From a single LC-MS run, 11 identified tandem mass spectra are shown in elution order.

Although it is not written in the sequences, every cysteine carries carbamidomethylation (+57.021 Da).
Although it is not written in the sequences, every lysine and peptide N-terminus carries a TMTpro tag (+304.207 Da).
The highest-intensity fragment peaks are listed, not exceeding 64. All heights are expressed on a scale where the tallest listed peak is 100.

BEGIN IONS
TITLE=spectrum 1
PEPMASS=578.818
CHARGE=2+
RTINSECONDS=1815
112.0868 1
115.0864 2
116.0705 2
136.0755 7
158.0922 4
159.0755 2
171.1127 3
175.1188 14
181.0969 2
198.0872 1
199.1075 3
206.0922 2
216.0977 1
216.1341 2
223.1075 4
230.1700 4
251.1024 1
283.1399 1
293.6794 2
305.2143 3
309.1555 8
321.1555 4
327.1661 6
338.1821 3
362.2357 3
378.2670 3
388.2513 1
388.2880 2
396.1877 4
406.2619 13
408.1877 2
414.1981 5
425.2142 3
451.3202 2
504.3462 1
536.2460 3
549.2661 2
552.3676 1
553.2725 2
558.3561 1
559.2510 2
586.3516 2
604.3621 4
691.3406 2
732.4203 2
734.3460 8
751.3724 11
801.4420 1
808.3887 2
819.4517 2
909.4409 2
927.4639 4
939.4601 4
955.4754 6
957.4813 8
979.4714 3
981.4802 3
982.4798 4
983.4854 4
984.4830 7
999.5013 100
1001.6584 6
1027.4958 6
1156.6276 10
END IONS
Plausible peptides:
#1 TPTQSYR, 99%
Source protein: Protein FAM162A (Fam162a, Q9D6U8) | Location: 50-56 | Stretches of unproven order: P2-T3
Fragment ions: 175.12 (y1); 338.18 (y2); 425.21 (y3); 553.27 (y4); 751.37 (y6); 406.26 (b1); 604.36 (b3); 732.42 (b4); 819.45 (b5); 158.09 (y1-NH3); 321.16 (y2-NH3); 408.19 (y3-NH3); 536.25 (y4-NH3); 734.35 (y6-NH3); 586.35 (b3-H2O); 801.44 (b5-H2O); 378.27 (a1); 1156.63 (p); 309.16 (internal PTQ-H2O); 327.17 (internal PTQ); 414.20 (internal PTQS); 112.09 (immonium R-NH3); 136.08 (immonium Y); 305.21 (tag ion)

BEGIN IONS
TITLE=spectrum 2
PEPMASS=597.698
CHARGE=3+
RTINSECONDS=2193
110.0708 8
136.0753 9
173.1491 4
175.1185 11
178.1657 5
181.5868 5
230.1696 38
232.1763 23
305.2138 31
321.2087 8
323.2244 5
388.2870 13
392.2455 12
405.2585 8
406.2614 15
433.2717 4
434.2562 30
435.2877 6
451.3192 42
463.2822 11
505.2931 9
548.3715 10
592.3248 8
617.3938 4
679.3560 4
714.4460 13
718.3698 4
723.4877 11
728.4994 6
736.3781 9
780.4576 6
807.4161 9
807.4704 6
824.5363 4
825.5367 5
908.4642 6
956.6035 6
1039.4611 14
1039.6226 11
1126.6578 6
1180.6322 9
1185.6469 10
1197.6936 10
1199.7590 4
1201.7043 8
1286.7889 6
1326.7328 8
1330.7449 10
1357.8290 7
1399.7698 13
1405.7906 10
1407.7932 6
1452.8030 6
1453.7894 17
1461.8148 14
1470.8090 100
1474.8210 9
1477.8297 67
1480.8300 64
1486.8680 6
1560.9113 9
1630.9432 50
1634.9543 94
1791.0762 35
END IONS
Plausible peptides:
#1 EASSGATKK, 99%
Source protein: Collagen alpha-1(VI) chain (Col6a1, Q04857) | Location: 926-934 | Stretches of unproven order: none
Fragment ions: 451.32 (y1); 1199.76 (y6); 1286.79 (y7); 1357.83 (y8); 434.26 (b1); 505.29 (b2); 592.32 (b3); 679.36 (b4); 736.38 (b5); 807.42 (b6); 908.46 (b7); 718.37 (b5-H2O); 406.26 (a1); 1791.08 (p); 305.21 (tag ion)

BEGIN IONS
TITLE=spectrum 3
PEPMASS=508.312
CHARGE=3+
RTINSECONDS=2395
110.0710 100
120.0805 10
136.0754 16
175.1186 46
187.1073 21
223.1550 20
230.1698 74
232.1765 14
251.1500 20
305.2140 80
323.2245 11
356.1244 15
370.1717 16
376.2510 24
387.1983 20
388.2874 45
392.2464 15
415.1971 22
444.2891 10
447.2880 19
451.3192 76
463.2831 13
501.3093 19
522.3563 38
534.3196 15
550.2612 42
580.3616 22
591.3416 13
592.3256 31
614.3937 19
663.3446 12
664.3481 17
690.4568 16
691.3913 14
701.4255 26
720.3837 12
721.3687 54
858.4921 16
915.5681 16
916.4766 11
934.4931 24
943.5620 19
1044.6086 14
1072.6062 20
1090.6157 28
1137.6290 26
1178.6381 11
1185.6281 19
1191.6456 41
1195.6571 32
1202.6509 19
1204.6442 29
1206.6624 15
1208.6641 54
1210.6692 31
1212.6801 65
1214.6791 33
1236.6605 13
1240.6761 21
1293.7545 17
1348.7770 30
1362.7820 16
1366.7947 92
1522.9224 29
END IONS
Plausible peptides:
#1 RGLSPQEK, 85%
Source protein: Tensin-3 (Tns3, Q5SSZ5) | Location: 415-422 | Stretches of unproven order: R1-Q6
Fragment ions: 451.32 (y1); 580.36 (y2); 943.56 (b6); 1072.61 (b7); 691.39 (y3-NH3); 1044.61 (y7-H2O); 501.31 (b2-NH3); 614.39 (b3-NH3); 701.43 (b4-NH3); 463.28 (b6-H2O 2+); 915.57 (a6); 1522.92 (p); 305.21 (tag ion)

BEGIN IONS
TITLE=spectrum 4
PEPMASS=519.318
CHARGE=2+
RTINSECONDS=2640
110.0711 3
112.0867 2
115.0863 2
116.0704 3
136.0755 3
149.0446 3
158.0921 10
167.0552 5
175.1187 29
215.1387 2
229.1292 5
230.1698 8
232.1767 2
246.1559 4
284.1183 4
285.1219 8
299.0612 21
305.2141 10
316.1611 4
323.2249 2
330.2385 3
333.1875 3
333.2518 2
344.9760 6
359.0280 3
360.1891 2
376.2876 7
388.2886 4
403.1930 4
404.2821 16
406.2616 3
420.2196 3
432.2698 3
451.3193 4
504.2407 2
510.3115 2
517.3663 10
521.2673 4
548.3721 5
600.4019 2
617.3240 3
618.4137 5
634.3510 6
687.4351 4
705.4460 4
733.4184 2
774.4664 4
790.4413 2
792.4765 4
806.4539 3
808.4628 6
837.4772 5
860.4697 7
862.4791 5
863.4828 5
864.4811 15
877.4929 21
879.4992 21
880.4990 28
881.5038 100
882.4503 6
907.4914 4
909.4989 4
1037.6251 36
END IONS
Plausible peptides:
#1 TVLSSAR, 95%
Source protein: Ral GTPase-activating protein subunit alpha-1 (Ralgapa1, Q6GYP7) | Location: 1275-1281 | Stretches of unproven order: V2-L3
Fragment ions: 175.12 (y1); 246.16 (y2); 333.19 (y3); 420.22 (y4); 406.26 (b1); 618.41 (b3); 705.45 (b4); 792.48 (b5); 158.09 (y1-NH3); 229.13 (y2-NH3); 316.16 (y3-NH3); 403.19 (y4-NH3); 600.40 (b3-H2O); 687.44 (b4-H2O); 774.47 (b5-H2O); 510.31 (p-H2O 2+); 1037.63 (p); 112.09 (immonium R-NH3); 305.21 (tag ion)

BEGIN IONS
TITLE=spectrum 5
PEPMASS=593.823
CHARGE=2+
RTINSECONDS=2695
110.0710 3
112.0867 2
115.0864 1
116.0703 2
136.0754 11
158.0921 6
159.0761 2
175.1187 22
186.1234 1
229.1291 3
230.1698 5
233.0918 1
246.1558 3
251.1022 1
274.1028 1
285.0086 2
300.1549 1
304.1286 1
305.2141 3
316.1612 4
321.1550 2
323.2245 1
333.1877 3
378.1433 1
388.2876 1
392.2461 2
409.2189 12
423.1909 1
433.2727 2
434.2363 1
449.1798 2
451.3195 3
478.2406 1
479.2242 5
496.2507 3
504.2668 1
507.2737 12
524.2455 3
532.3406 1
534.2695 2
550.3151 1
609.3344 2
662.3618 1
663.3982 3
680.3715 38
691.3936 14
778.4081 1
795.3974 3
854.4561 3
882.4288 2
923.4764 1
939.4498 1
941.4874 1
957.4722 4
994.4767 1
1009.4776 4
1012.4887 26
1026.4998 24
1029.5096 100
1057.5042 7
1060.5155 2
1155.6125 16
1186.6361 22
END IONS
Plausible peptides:
#1 SDAIYSAR, 99%
Source protein: Prolow-density lipoprotein receptor-related protein 1 (Lrp1, Q91ZX7) | Location: 1456-1463 | Stretches of unproven order: none
Fragment ions: 175.12 (y1); 246.16 (y2); 333.19 (y3); 496.25 (y4); 609.33 (y5); 680.37 (y6); 795.40 (y7); 392.25 (b1); 507.27 (b2); 691.39 (b4); 854.46 (b5); 941.49 (b6); 158.09 (y1-NH3); 229.13 (y2-NH3); 316.16 (y3-NH3); 478.24 (y4-H2O); 479.22 (y4-NH3); 662.36 (y6-H2O); 923.48 (b6-H2O); 550.32 (a3); 663.40 (a4); 1186.64 (p); 300.15 (internal DAI); 112.09 (immonium R-NH3); 136.08 (immonium Y); 305.21 (tag ion)

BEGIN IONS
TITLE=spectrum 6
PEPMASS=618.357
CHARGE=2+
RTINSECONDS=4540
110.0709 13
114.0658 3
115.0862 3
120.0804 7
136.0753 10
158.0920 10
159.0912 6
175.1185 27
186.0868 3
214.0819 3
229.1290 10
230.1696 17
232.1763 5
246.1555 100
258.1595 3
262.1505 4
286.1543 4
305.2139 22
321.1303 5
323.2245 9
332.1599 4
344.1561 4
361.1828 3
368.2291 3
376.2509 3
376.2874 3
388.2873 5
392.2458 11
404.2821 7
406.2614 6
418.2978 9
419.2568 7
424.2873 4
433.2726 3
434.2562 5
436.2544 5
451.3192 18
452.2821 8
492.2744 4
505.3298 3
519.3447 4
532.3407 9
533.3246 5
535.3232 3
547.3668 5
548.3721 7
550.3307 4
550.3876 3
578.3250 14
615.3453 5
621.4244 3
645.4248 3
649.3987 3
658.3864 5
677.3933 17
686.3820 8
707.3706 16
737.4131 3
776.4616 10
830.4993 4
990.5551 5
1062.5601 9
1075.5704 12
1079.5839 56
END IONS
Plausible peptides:
#1 SWVVVDAR, 99%
Source protein: X-ray repair cross-complementing protein 5 (Xrcc5, P27641) | Location: 275-282 | Stretches of unproven order: none
Fragment ions: 175.12 (y1); 246.16 (y2); 361.18 (y3); 658.39 (y6); 392.25 (b1); 578.33 (b2); 677.39 (b3); 776.46 (b4); 990.56 (b6); 158.09 (y1-NH3); 229.13 (y2-NH3); 344.16 (y3-NH3); 550.33 (a2); 649.40 (a3); 159.09 (immonium W); 305.21 (tag ion)

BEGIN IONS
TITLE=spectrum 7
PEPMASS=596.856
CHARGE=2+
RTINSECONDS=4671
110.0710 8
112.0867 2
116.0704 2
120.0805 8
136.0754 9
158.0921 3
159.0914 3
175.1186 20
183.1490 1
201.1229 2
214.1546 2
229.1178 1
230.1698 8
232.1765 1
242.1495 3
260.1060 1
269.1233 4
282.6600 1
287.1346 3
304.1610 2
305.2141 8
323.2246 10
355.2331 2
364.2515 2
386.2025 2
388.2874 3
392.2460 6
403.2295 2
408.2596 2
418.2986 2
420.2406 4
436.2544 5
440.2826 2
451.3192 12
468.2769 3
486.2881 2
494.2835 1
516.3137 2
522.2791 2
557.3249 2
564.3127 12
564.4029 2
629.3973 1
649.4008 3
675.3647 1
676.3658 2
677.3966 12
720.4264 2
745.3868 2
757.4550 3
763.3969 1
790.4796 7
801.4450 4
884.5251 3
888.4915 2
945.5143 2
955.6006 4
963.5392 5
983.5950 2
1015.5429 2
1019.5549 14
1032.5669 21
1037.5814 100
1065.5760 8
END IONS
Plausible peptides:
#1 MQILVER, 99%
Source protein: E3 ubiquitin-protein ligase UBR4 (Ubr4, A2AN08) | Location: 4628-4634 | Stretches of unproven order: none
Fragment ions: 175.12 (y1); 304.16 (y2); 403.23 (y3); 516.31 (y4); 629.40 (y5); 757.46 (y6); 436.25 (b1); 564.31 (b2); 677.40 (b3); 790.48 (b4); 158.09 (y1-NH3); 287.13 (y2-NH3); 386.20 (y3-NH3); 408.26 (a1); 649.40 (a3); 355.23 (internal QIL); 112.09 (immonium R-NH3); 305.21 (tag ion)

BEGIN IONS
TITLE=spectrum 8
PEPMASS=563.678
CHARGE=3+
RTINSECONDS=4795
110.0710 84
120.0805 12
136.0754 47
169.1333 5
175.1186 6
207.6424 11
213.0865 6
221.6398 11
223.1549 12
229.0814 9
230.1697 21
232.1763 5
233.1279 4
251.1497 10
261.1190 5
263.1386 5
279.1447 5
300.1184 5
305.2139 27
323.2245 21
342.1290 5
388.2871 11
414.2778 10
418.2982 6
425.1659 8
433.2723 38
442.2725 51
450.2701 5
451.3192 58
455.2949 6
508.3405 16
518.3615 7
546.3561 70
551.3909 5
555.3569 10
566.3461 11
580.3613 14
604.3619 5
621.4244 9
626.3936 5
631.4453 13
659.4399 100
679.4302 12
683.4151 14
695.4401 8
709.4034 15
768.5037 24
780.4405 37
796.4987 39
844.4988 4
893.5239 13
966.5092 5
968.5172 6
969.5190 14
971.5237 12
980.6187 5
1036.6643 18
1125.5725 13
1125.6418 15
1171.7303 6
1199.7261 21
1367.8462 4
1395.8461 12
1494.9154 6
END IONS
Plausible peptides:
#1 QLLHLAEEK, 99%
Source protein: Vigilin (Hdlbp, Q8VDJ3) | Location: 715-723 | Stretches of unproven order: none
Fragment ions: 451.32 (y1); 580.36 (y2); 709.40 (y3); 780.44 (y4); 893.52 (y5); 433.27 (b1); 546.36 (b2); 659.44 (b3); 796.50 (b4); 455.29 (b5 2+); 980.62 (b6); 518.36 (a2); 631.45 (a3); 768.50 (a4); 223.15 (internal LH-CO); 251.15 (internal LH); 110.07 (immonium H); 305.21 (tag ion)

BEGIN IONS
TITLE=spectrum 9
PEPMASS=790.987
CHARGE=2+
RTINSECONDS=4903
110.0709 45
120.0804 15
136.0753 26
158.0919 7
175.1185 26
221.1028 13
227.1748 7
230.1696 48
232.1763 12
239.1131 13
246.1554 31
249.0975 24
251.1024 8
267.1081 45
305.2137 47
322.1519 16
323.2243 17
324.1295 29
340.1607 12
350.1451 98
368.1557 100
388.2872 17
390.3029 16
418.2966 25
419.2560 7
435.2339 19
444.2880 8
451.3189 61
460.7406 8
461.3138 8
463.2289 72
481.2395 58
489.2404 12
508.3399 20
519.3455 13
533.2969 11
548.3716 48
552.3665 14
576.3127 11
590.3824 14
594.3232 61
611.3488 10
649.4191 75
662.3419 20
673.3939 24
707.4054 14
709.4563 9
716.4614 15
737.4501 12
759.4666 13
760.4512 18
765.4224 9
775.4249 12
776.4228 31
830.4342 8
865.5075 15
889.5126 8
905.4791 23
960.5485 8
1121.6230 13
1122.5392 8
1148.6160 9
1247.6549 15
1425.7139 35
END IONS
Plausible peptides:
#1 LTAFQPAPK, 99%
Source protein: Pyrroline-5-carboxylate reductase 1, mitochondrial (Pycr1, Q922W5) | Location: 108-116 | Stretches of unproven order: P6-A7
Fragment ions: 451.32 (y1); 548.37 (y2); 716.46 (y4); 418.30 (b1); 519.35 (b2); 590.38 (b3); 737.45 (b4); 865.51 (b5); 390.30 (a1); 709.46 (a4); 120.08 (immonium F); 305.21 (tag ion)

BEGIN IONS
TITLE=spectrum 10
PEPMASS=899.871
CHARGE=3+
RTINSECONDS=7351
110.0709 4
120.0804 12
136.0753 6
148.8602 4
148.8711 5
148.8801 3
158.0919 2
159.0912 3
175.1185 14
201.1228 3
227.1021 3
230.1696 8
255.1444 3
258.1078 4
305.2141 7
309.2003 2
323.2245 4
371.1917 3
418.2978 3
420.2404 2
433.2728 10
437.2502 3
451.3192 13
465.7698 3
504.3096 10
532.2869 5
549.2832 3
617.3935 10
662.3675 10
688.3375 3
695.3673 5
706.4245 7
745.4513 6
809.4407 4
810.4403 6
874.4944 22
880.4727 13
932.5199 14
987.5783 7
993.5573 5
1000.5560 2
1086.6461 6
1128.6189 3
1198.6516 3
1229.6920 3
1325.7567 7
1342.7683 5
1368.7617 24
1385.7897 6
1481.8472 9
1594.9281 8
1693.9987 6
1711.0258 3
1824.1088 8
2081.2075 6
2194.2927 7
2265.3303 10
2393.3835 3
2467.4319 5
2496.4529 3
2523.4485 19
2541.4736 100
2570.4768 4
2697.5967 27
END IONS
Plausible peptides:
#1 QALQEIVILPSLRPELFTGLR, 99%
Source protein: Spastin (Spast, Q9QYY8) | Location: 350-370 | Stretches of unproven order: P10-R13, P14-E15, L16-L20
Fragment ions: 175.12 (y1); 706.42 (y6); 932.52 (y8); 1385.79 (y12); 1711.03 (y15); 1824.11 (y16); 2081.21 (y18); 2194.29 (y19); 2265.33 (y20); 433.27 (b1); 504.31 (b2); 617.39 (b3); 745.45 (b4); 874.49 (b5); 987.58 (b6); 1086.65 (b7); 158.09 (y1-NH3); 1368.76 (y12-NH3); 1481.85 (y13-NH3); 1594.93 (y14-NH3); 1694.00 (y15-NH3); 2393.38 (b19-NH3); 2697.60 (p); 201.12 (internal SL); 227.10 (internal PE); 258.11 (internal QE); 371.19 (internal LQE); 120.08 (immonium F); 305.21 (tag ion)
Probably mixed in: DELFALEQSCAQVVLQAANER (3+), giving 549.28 (b2); 662.37 (b3); 688.34 (y6); 809.44 (b4); 880.47 (b5); 993.56 (b6); 1198.65 (y11)

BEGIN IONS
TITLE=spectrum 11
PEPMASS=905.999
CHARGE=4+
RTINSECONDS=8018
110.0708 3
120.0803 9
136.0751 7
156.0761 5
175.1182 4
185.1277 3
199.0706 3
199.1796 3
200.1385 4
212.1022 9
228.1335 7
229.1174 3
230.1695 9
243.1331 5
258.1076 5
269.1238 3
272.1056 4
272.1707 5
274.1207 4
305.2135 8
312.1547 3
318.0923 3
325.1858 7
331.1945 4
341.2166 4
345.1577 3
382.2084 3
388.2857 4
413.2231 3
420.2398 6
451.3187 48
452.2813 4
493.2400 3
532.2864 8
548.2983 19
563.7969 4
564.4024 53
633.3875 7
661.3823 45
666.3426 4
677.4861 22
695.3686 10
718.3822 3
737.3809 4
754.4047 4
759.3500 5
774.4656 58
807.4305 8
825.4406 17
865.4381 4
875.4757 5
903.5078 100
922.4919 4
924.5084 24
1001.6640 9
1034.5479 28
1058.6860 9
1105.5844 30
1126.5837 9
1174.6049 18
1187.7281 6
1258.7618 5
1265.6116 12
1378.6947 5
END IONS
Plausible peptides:
#1 DQIIEMACLITDSDLNILAEGPNLIIK, 99%
Source protein: Oligoribonuclease, mitochondrial (Rexo2, Q9D8S4) | Location: 58-84 | Stretches of unproven order: I10-L18, P22-L24
Fragment ions: 451.32 (y1); 564.40 (y2); 677.49 (y3); 1001.66 (y6); 1058.69 (y7); 1187.73 (y8); 1258.76 (y9); 420.24 (b1); 548.30 (b2); 661.38 (b3); 774.47 (b4); 903.51 (b5); 1034.55 (b6); 1105.58 (b7); 1265.61 (b8); 1378.69 (b9); 633.39 (a3); 185.13 (internal LA); 200.14 (internal LN-CO); 212.10 (internal PN); 228.13 (internal LN); 229.12 (internal DL); 243.13 (internal IE); 258.11 (internal AEG); 269.12 (internal GPN); 274.12 (internal CL); 318.09 (internal DSD); 325.19 (internal PNL); 341.22 (internal LNI); 345.16 (internal ACL); 382.21 (internal GPNL); 305.21 (tag ion)

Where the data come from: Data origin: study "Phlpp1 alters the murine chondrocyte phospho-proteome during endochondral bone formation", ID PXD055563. The sample originates from Mus musculus. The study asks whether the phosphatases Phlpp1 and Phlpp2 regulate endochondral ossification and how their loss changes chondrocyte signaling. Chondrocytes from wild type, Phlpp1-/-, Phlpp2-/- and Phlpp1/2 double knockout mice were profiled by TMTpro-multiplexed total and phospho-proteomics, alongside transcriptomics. Recorded for this sample: material: chondrocytes; extract: total protein (unenriched); fraction: 09. Enzyme used for proteolysis: trypsin. For these measurements the instrument was Orbitrap Fusion Lumos.